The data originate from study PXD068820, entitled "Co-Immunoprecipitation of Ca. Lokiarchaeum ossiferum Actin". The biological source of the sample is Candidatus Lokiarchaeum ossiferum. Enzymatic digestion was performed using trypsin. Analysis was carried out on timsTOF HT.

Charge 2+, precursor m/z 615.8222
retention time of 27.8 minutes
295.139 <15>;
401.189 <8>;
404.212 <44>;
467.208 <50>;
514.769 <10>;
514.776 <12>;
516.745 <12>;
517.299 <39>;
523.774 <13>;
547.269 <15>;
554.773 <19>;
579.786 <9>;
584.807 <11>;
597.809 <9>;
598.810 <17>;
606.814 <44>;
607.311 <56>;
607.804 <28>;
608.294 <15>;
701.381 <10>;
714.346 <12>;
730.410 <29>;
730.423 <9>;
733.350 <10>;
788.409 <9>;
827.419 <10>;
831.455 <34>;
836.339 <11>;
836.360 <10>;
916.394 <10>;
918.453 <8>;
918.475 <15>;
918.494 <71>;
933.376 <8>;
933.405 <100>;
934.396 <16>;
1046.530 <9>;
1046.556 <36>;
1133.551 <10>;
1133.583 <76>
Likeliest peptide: PSQSTNVLGEAK
Estimated confidence: 0.99
Mods: none | Chemical formula: C51H87N15O20 | Calculated mass: 1229.6252 Da | Explained intensity: 52% | Cleavages seen: 7 of 11 | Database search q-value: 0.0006 | From protein: Immunoglobulin G-binding protein A (spa, P38507) | Organism: Staphylococcus aureus | Neutral mass: 1229.630 Da | Peptide ends: one end was not made by the enzyme | Order not fixed by the main ion series: N6-V7, G9-K12
Peak annotations: y11 1133.583 | y9 918.494 | prec-NH3^2 607.311 | prec-H2O^2 606.814 | y4 404.212 | y5 517.299 | y10 1046.556 | y8 831.455 | y7 730.410 | b3-H2O 295.139 | y10^2 523.774 | b7 714.346 | b8 827.419 | y10-H2O^2 514.769